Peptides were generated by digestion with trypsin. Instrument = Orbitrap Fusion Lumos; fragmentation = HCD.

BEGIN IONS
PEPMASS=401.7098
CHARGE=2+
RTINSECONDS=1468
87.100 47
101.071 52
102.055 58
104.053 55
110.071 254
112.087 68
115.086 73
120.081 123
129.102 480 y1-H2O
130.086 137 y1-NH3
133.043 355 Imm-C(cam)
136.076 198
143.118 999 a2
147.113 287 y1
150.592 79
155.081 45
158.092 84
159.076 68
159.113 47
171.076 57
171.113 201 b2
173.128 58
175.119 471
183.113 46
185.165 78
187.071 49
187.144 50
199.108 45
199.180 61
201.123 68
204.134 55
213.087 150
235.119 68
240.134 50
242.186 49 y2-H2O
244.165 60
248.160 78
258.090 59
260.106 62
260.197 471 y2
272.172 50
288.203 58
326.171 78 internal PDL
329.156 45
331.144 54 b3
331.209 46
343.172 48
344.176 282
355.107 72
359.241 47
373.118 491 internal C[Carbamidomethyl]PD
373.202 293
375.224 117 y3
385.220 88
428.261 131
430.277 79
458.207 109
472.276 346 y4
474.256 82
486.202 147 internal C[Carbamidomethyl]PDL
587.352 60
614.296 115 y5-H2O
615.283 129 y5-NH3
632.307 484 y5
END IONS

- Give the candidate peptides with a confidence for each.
  1. AVC[Carbamidomethyl]PDLK 98%